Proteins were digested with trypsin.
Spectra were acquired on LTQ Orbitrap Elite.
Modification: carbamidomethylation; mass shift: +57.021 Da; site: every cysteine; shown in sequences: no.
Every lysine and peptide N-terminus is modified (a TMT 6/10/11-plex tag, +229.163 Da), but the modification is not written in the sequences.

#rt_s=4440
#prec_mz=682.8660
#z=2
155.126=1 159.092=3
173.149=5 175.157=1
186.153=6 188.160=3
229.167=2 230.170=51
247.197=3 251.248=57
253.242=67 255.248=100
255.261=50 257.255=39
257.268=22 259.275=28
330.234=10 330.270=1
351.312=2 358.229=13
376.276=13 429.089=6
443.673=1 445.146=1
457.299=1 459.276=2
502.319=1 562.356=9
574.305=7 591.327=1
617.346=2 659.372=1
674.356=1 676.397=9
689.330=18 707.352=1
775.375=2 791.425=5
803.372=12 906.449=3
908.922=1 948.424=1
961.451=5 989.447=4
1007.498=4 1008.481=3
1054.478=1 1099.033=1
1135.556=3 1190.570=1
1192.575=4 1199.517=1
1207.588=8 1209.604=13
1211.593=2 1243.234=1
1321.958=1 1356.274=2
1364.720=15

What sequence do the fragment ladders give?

Since the precursor at m/z 682.8660 has charge 2+, its neutral mass is 1363.717 Da.

The y ions, taken from the C-terminus, build up from water plus a proton (19.018):
y1 376.276: +357.258 = K(+229.16)
y2 562.356: +186.080 = W
y3 676.397: +114.041 = N
y4 791.425: +115.028 = D
y5 906.449: +115.024 = D
y6 1007.498: +101.049 = T
Interval from the last y ion to the full peptide (MH+): 357.23 = Q with the terminal +229.16

Take a proton (1.007) as the start and read the b series from the N-terminus:
b1 358.229: +357.222 = Q with the terminal +229.16
b2 459.276: +101.047 = T
b3 574.305: +115.029 = D
b4 689.330: +115.025 = D
b5 803.372: +114.042 = N
b6 989.447: +186.075 = W
What remains between the final b ion and the whole peptide (MH+, less water)? 357.27 = K(+229.16)

The sequence assigned to this spectrum is QTDDNWK, and its computed mass is 1363.714 Da.

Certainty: 0.99
Peak assignments: y1 = 376.276, y2 = 562.356, y3 = 676.397, y4 = 791.425, y5 = 906.449, y6 = 1007.498, b1 = 358.229, b2 = 459.276, b3 = 574.305, b4 = 689.330, b5 = 803.372, b6 = 989.447, y3-NH3 = 659.372, a1 = 330.234, a5 = 775.375, a6 = 961.451, p-NH3++ = 674.356, p = 1364.720, imm(W) = 159.092, whole tag = 230.170